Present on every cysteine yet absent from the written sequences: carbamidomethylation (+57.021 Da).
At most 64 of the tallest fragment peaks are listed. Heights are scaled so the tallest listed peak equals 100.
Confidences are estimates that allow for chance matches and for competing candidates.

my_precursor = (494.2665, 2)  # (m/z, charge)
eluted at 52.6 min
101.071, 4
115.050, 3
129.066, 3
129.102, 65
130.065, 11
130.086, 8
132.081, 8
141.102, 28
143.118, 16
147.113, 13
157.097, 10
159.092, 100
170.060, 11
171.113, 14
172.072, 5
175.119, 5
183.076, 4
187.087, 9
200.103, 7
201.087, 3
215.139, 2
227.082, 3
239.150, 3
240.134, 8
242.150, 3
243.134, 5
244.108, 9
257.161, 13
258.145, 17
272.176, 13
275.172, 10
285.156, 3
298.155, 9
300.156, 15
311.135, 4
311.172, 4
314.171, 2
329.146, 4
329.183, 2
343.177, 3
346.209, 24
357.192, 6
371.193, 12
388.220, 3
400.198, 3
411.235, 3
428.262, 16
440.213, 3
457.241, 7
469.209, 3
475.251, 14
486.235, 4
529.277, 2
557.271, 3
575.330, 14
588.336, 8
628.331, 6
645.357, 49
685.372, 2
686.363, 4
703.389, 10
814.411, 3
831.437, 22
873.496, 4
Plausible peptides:
- [+43.0058]-LWGLEAQK [99%]
Mods: carbamylation on the N-terminus
Elemental formula: C45H70N12O13
Theoretical neutral mass: 986.5185 Da
Intensity explained: 71%
Bonds covered: 7 of 7
Protein's organism: Homo sapiens
Marked peaks:
101.071, 4 [immonium Q]
115.050, 3 [unassigned]
129.066, 3 [unassigned]
129.102, 65 [a1+]
130.065, 11 [unassigned]
130.086, 8 [y1-NH3+]
132.081, 8 [unassigned]
141.102, 28 [unassigned]
143.118, 16 [internal GL-CO]
147.113, 13 [y1+]
157.097, 10 [b1+]
159.092, 100 [immonium W]
170.060, 11 [unassigned]
171.113, 14 [internal GL]
172.072, 5 [unassigned]
175.119, 5 [unassigned]
183.076, 4 [internal EA-H2O]
187.087, 9 [unassigned]
200.103, 7 [internal AQ]
201.087, 3 [internal EA]
215.139, 2 [internal LE-CO]
227.082, 3 [unassigned]
239.150, 3 [unassigned]
240.134, 8 [unassigned]
242.150, 3 [unassigned]
243.134, 5 [internal LE]
244.108, 9 [internal WG]
257.161, 13 [y2-H2O+]
258.145, 17 [y2-NH3+]
272.176, 13 [unassigned]
275.172, 10 [y2+]
285.156, 3 [unassigned]
298.155, 9 [unassigned]
300.156, 15 [internal GLE]
311.135, 4 [internal EAQ-H2O]
311.172, 4 [unassigned]
314.171, 2 [internal LEA]
329.146, 4 [internal EAQ]
329.183, 2 [y3-NH3+]
343.177, 3 [b2+]
346.209, 24 [y3+]
357.192, 6 [internal WGL]
371.193, 12 [internal GLEA]
388.220, 3 [unassigned]
400.198, 3 [b3+]
411.235, 3 [unassigned]
428.262, 16 [unassigned]
440.213, 3 [unassigned]
457.241, 7 [y4-H2O+]
469.209, 3 [unassigned]
475.251, 14 [y4+]
486.235, 4 [internal WGLE]
529.277, 2 [unassigned]
557.271, 3 [unassigned]
575.330, 14 [unassigned]
588.336, 8 [y5+]
628.331, 6 [y6-NH3+]
645.357, 49 [y6+]
685.372, 2 [unassigned]
686.363, 4 [unassigned]
703.389, 10 [unassigned]
814.411, 3 [y7-NH3+]
831.437, 22 [y7+]
873.496, 4 [unassigned]

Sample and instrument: Species sampled: Homo sapiens. Enzyme: trypsin. Fragmentation = HCD.